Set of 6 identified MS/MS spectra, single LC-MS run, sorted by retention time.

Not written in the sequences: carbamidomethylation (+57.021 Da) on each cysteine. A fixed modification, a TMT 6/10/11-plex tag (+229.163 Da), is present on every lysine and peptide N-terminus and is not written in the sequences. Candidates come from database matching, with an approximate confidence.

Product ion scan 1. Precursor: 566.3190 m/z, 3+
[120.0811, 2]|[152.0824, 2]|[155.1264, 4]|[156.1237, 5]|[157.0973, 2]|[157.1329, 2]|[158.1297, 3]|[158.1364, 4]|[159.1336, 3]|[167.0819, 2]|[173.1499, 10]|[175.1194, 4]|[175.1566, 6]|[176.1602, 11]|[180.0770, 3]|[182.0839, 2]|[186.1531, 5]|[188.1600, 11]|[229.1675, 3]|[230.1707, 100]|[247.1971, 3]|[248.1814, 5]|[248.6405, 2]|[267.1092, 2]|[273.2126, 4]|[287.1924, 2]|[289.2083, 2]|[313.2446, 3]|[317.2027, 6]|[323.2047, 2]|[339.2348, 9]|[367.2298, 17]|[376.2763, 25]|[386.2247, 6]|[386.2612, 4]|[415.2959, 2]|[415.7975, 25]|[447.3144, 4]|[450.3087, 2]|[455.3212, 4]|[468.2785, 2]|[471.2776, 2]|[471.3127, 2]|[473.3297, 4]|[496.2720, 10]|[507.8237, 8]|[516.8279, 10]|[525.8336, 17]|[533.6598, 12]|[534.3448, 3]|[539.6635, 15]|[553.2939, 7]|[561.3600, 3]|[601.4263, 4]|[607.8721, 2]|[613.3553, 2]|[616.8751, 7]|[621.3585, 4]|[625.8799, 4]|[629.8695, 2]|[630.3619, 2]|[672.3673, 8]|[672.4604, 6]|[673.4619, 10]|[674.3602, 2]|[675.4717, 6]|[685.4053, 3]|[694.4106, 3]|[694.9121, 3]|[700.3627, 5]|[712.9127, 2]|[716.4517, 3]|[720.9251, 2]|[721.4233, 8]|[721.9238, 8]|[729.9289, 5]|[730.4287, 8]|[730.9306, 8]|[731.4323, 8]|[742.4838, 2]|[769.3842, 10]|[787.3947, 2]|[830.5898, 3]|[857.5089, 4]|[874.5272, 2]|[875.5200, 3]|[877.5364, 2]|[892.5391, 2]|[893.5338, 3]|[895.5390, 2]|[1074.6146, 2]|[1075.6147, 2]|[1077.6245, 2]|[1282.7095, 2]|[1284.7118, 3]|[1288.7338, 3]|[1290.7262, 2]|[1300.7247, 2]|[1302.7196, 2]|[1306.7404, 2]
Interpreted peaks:
120.0811  immonium F
230.1707  tag ion
248.6405  b2^2
339.2348  a1
367.2298  b1
376.2763  y1
415.7975  y3^2
450.3087  y4-H3PO4^2
468.2785  a2
496.2720  b2
533.6598  parent-H3PO4^3
553.2939  b3
616.8751  y7-H3PO4^2
672.3673  a4
700.3627  b4
769.3842  b5-H3PO4
830.5898  y3
Best candidate: HEGFS[Phospho]PKK
Match confidence: 99%

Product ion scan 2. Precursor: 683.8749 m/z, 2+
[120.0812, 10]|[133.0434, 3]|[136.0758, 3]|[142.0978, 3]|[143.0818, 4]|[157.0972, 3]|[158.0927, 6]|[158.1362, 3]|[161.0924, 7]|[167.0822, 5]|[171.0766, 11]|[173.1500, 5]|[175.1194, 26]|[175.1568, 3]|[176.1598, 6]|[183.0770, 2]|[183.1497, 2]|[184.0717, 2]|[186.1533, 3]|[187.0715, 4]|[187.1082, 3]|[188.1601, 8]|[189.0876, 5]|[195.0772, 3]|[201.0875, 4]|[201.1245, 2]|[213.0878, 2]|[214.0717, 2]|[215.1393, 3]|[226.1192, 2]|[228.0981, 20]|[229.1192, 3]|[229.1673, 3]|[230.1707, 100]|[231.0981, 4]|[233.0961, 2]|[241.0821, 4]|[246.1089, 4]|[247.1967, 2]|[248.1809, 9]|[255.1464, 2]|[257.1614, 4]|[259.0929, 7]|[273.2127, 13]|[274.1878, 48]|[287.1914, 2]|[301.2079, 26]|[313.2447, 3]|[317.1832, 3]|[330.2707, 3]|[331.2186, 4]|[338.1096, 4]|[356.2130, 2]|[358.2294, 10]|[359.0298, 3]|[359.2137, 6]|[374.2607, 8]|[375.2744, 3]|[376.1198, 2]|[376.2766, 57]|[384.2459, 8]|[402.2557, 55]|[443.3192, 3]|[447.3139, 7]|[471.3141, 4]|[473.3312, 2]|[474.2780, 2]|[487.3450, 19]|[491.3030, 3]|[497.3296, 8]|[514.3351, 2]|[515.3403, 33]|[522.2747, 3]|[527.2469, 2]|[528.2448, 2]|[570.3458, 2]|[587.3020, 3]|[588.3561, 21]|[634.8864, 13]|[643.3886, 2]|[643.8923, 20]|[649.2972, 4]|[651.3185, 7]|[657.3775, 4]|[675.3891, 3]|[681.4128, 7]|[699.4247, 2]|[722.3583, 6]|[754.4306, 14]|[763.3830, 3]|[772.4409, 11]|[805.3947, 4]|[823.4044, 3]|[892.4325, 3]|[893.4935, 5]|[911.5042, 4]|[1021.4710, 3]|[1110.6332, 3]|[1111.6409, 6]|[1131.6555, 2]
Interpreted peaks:
230.1707  tag ion
273.2127  a1
301.2079  b1
374.2607  a2
376.2766  y1
384.2459  b2-H2O
402.2557  b2
474.2780  y2-NH3
487.3450  a3
491.3030  y2
497.3296  b3-H2O
515.3403  b3
570.3458  y3-H2O
588.3561  y3
634.8864  parent-H3PO4^2
657.3775  y4-H3PO4
681.4128  b5-H3PO4
754.4306  y5-H3PO4
893.4935  b7-H3PO4
Best candidate: ATLPS[Phospho]PDK
Match confidence: 99%

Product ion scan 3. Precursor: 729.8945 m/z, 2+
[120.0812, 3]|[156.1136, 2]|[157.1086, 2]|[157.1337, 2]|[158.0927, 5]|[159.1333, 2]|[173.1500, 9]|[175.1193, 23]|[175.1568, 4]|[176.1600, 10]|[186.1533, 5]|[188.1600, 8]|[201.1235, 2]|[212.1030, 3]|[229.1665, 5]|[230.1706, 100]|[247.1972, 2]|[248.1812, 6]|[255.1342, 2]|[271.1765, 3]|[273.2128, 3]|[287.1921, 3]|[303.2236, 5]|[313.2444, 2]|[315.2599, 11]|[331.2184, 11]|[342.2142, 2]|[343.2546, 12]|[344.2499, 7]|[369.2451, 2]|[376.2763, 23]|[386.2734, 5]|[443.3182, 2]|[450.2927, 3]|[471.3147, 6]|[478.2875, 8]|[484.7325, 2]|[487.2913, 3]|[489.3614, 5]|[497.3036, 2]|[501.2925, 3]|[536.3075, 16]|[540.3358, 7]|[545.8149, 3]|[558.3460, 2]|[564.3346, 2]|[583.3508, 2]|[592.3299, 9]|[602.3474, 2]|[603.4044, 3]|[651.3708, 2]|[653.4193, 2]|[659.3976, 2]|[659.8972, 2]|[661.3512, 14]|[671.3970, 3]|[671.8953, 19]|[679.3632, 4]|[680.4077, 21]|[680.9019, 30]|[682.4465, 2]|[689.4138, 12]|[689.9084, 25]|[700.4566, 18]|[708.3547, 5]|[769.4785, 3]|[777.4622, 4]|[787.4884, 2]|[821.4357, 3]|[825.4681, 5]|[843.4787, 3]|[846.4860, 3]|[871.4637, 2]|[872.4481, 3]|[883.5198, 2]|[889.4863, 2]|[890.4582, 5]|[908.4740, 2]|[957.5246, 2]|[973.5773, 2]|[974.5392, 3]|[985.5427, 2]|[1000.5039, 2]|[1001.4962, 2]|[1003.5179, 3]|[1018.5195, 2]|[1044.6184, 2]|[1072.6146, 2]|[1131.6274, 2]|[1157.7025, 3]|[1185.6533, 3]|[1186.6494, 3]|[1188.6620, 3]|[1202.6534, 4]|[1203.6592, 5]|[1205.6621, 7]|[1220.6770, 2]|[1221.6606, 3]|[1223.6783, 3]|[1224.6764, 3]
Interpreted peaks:
120.0812  immonium F
230.1706  tag ion
303.2236  a1
331.2184  b1
376.2763  y1
450.2927  a2
478.2875  b2
489.3614  y2
564.3346  a3
592.3299  b3
603.4044  y3
661.3512  b4-H3PO4
680.9019  parent-H3PO4^2
682.4465  y4-H2O
700.4566  y4
769.4785  y5-H3PO4
872.4481  b6-H3PO4
883.5198  y6-H3PO4
Best candidate: TFNS[Phospho]PNLK
Match confidence: 99%

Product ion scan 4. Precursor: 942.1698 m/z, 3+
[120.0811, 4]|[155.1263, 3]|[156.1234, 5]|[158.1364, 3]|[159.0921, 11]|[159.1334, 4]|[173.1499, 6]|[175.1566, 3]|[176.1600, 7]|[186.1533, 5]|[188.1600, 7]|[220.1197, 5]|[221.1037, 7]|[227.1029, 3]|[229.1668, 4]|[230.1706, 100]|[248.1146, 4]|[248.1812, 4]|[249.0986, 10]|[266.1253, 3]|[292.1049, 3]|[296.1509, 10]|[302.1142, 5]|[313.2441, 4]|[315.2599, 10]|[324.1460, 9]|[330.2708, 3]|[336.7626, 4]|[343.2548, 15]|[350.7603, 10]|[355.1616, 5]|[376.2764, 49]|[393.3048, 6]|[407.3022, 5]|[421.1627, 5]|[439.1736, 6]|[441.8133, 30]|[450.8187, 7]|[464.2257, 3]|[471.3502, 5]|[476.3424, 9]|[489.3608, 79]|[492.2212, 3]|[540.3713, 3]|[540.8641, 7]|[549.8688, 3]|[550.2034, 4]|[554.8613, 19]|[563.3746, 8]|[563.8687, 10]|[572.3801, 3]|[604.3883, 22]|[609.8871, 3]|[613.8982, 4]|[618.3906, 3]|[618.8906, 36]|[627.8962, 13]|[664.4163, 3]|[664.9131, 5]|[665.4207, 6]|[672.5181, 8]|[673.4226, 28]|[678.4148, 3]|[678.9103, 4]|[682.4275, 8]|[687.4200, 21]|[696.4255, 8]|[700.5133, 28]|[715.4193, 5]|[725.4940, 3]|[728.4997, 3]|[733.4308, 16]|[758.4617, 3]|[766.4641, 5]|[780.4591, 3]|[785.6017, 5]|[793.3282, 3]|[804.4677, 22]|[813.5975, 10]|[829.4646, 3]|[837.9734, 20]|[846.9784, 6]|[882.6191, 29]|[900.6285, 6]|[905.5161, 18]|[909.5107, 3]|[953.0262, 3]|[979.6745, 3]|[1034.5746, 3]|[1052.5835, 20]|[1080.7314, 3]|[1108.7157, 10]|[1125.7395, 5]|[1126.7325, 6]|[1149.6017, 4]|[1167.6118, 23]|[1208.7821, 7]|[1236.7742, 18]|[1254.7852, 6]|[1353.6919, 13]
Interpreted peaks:
120.0811  immonium F
159.0921  immonium W
227.1029  int(PE)
230.1706  tag ion
266.1253  int(QH)
296.1509  int(HW-CO)
302.1142  int(WD)
315.2599  a1
324.1460  int(HW)
343.2548  b1
350.7603  b2^2
355.1616  int(PEQ)
376.2764  y1
407.3022  b3^2
439.1736  int(HWD)
441.8133  b4-H3PO4^2
471.3502  y2-H2O
489.3608  y2
492.2212  int(PEQH)
554.8613  b6-H3PO4^2
604.3883  y3
618.8906  b7-H3PO4^2
672.5181  a2
687.4200  b8-H3PO4^2
700.5133  b2
715.4193  y4-H2O
733.4308  y4
780.4591  b9-H3PO4^2
785.6017  a3
793.3282  int(PEQHWD)
804.4677  y5
813.5975  b3
837.9734  b10-H3PO4^2
882.6191  b4-H3PO4
905.5161  y6
909.5107  parent-H3PO4^3
979.6745  b5-H3PO4
1034.5746  y7-H2O
1052.5835  y7
1108.7157  b6-H3PO4
1149.6017  y8-H2O
1167.6118  y8
1236.7742  b7-H3PO4
1353.6919  y9
Best candidate: LKIS[Phospho]PEQHWDFTAEDLK
Match confidence: 99%

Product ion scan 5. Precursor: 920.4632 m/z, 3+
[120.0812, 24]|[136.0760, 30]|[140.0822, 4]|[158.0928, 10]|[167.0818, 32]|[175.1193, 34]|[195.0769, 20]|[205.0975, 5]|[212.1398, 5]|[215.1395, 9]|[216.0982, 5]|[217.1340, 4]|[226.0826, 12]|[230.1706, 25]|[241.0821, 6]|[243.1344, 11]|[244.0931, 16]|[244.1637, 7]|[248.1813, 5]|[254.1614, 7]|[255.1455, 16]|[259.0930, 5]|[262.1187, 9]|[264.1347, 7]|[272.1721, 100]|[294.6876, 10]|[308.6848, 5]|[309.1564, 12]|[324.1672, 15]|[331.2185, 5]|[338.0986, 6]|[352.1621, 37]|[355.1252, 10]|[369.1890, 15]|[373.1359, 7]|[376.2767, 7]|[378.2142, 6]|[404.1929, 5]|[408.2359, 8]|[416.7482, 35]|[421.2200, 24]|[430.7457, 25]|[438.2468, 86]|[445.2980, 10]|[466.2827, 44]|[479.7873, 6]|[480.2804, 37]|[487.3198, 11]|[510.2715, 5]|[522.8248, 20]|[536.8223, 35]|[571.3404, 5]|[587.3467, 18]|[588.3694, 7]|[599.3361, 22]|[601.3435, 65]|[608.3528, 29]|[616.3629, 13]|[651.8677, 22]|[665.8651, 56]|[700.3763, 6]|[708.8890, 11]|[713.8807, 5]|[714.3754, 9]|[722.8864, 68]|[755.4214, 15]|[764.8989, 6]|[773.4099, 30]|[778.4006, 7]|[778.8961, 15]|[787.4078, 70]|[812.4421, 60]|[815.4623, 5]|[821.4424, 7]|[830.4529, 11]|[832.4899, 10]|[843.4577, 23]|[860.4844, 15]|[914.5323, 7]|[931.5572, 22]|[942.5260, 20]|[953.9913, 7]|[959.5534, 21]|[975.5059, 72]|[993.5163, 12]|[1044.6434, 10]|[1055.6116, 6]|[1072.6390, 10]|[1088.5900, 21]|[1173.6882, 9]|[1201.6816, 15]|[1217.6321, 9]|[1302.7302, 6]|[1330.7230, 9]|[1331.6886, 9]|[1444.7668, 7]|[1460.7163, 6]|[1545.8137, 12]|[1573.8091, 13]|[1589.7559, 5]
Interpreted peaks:
120.0812  immonium F
136.0760  immonium Y
158.0928  y1-NH3
175.1193  y1
205.0975  int(GF)
215.1395  int(LE-CO)
216.0982  int(EN-CO)
226.0826  int(EN-H2O)
230.1706  tag ion
241.0821  int(EE-H2O)
243.1344  int(LE)
244.0931  int(EN)
244.1637  b2^2
254.1614  y2-H2O
255.1455  y2-NH3
259.0930  int(EE)
262.1187  int(GFG)
272.1721  y2
308.6848  b3^2
331.2185  b1
355.1252  int(EEN-H2O)
373.1359  int(EEN)
378.2142  y7-H3PO4^2
430.7457  b5^2
438.2468  y4-H3PO4
480.2804  b6^2
487.3198  b2
536.8223  b7^2
588.3694  a3
599.3361  b3-NH3
601.3435  b8^2
608.3528  y6-H3PO4
616.3629  b3
665.8651  b9^2
713.8807  b10-H2O^2
714.3754  b10-NH3^2
722.8864  b10^2
755.4214  y7-H3PO4
778.4006  b11-H2O^2
778.8961  b11-NH3^2
787.4078  b11^2
812.4421  y8-H3PO4
832.4899  a5
843.4577  b5-NH3
860.4844  b5
931.5572  a6
942.5260  b6-NH3
953.9913  b14^2
959.5534  b6
975.5059  y9-H3PO4
1044.6434  a7
1055.6116  b7-NH3
1072.6390  b7
1088.5900  y10-H3PO4
1173.6882  a8
1201.6816  b8
1217.6321  y11-H3PO4
1302.7302  a9
1330.7230  b9
1331.6886  y12-H3PO4
1444.7668  b10
1460.7163  y13-H3PO4
1545.8137  a11
1573.8091  b11
1589.7559  y14-H3PO4
Best candidate: TREPFVLEENEIYGFGLPS[Phospho]PR
Match confidence: 99%

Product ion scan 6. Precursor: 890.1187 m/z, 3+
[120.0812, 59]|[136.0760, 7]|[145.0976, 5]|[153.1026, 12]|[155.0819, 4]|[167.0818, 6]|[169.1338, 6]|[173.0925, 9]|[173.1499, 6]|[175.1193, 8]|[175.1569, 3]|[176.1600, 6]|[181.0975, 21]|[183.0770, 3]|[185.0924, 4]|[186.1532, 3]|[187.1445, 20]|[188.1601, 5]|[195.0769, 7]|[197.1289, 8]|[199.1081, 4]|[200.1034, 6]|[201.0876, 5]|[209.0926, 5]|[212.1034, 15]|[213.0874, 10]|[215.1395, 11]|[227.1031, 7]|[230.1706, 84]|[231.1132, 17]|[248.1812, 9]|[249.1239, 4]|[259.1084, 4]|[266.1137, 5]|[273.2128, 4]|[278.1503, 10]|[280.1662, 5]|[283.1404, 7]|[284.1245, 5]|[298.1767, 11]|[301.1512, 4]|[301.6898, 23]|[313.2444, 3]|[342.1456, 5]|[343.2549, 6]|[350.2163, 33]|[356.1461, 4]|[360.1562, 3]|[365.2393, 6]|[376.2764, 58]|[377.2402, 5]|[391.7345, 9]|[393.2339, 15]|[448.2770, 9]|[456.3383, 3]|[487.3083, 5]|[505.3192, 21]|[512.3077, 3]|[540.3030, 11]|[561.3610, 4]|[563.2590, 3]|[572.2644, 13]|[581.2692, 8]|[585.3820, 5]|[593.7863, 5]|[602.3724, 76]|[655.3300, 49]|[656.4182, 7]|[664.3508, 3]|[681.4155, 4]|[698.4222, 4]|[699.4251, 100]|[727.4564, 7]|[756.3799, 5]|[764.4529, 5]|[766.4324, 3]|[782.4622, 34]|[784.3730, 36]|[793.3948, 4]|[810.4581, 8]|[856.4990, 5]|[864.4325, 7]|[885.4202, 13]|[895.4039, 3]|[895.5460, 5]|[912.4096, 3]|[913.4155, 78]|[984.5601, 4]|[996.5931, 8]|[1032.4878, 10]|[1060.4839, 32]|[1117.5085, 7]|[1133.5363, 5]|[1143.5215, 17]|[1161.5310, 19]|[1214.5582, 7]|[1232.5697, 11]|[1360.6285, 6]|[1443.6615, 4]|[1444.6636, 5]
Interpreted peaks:
120.0812  immonium F
136.0760  immonium Y
145.0976  int(TA-CO)
155.0819  int(TA-H2O)
173.0925  int(TA)
187.1445  int(TI-CO)
197.1289  int(TI-H2O)
199.1081  int(PE-CO)
200.1034  int(AQ)
209.0926  int(PE-H2O)
215.1395  int(TI)
227.1031  int(PE)
230.1706  tag ion
231.1132  int(FT-H2O)
249.1239  int(FT)
283.1404  int(TAQ-H2O)
301.1512  int(TAQ)
301.6898  y3^2
350.2163  y4^2
365.2393  a1
376.2764  y1
391.7345  y5-H3PO4^2
393.2339  b1
448.2770  y6-H3PO4^2
487.3083  y2-H2O
505.3192  y2
512.3077  a2
540.3030  b2
602.3724  y3
655.3300  b3
681.4155  y4-H2O
699.4251  y4
756.3799  a4
782.4622  y5-H3PO4
784.3730  b4
885.4202  a5
895.4039  b5-H2O
895.5460  y6-H3PO4
913.4155  b5
996.5931  y7-H3PO4
1032.4878  a6
1060.4839  b6
1133.5363  a7
1143.5215  b7-H2O
1161.5310  b7
1214.5582  b8-H2O
1232.5697  b8
1360.6285  b9
1443.6615  b10-H2O
1444.6636  b10-H2O iso1
Best candidate: YFDEEFTAQTITIT[Phospho]PPEK
Match confidence: 90%

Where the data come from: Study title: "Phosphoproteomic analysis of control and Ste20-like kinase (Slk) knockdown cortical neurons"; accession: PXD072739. The origin of the sample is Mus musculus. Sample details: material: cultured cortical neurons; time: 14-15 days in vitro; medium: Basal Medium Eagle with B-27, FBS, glucose, L-glutamine; extract: phosphopeptide enrichment; mixed conditions: control vector (channels 126-128C) and Slk knockdown shRNA (channels 129N-131). The peptides come from proteins digested with trypsin. Fragmentation was carried out by HCD, with Q Exactive as the instrument.